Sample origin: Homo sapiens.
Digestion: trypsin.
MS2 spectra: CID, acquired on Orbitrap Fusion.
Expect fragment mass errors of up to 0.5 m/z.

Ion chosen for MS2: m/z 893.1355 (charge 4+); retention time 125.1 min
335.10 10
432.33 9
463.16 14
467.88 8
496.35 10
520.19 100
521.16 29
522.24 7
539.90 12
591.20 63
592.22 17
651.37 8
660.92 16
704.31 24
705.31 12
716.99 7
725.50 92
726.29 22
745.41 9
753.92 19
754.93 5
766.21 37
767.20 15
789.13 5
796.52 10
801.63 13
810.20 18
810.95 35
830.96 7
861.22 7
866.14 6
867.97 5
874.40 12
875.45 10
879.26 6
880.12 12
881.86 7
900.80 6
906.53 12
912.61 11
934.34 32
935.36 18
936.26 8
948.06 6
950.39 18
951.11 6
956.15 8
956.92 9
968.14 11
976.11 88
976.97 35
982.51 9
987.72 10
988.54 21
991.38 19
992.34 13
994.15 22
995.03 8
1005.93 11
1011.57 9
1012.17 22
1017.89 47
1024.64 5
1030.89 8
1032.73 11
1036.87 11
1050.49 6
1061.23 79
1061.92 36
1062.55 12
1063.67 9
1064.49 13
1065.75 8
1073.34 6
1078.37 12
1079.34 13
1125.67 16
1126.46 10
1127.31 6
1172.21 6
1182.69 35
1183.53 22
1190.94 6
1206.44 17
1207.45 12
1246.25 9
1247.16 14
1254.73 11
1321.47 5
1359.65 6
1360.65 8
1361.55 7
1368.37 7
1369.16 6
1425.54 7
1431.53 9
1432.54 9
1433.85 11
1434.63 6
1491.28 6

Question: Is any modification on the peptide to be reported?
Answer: Reportable modification: yes; a TMT 6/10/11-plex tag on the N-terminus, carbamidomethylation on C1, carbamidomethylation on C3, carbamidomethylation on C14 and carbamidomethylation on C29.

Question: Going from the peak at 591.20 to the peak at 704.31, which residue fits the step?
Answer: The gap is 113.11, which matches leucine or isoleucine (L/I), residue mass 113.08.

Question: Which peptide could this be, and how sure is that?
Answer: [+229.1629]-C[+57.0215]TC[+57.0215]DPAGSQNEGIC[+57.0215]DSYTDFSTGLIAGQC[+57.0215]R, 0.99

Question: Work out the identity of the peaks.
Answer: 335.10 y2, 463.16 y3, 520.19 y4, 591.20 y5, 704.31 y6, 874.40 y8, 1062.55 y10, 1425.54 y13, 976.11 y17^2+, 1032.73 y18^2+, 1061.23 y19^2+, 1125.67 y20^2+, 1182.69 y21^2+, 651.37 b3, 766.21 b4, 934.34 b6, 991.38 b7, 1078.37 b8, 1206.44 b9, 725.50 b11^2+, 948.06 b15^2+, 1254.73 b20^2+, 1433.85 b24^2+, 1431.53 b11-18, 1432.54 b11-17, 982.51 b16-18^2+, 521.16 y4 M+1, 592.22 y5 M+1, 705.31 y6 M+1, 767.20 b4 M+1, 935.36 b6 M+1, 992.34 b7 M+1, 1063.67 y10 M+1, 1207.45 b9 M+1

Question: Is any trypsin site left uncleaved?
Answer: No, none.

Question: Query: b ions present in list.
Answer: b3, b4, b6, b7, b8, b9, b11, b15, b20 and b24.